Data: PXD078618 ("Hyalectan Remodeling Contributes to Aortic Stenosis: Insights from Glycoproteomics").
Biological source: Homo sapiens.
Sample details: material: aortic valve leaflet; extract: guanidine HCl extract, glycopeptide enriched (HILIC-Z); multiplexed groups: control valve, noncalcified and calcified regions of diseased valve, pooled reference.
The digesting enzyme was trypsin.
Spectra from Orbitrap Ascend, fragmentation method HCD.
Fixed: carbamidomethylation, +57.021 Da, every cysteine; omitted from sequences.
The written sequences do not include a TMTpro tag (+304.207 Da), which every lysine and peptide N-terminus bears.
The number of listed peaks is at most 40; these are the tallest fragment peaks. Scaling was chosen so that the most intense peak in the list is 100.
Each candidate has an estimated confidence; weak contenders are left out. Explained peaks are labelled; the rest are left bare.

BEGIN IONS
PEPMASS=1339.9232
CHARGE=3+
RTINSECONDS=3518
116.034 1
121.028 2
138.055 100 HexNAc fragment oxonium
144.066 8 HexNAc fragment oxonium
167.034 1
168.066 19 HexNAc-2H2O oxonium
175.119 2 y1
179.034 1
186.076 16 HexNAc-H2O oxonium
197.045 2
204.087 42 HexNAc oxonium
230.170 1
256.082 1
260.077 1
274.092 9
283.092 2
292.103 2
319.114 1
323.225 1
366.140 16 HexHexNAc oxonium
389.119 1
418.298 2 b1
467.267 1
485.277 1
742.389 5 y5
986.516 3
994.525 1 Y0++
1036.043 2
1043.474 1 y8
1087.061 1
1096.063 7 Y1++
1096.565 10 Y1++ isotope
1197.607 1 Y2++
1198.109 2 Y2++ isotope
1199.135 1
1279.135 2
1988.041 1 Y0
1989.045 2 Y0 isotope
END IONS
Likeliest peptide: LANLTQGEDQYYLR, glycosylated (about 2029 Da of glycan, composition uncertain), taking the precursor as the M+1 isotope peak
Assignment confidence: 0.90
Alternative assignments: n/a
Precursor neutral mass: 4016.748 Da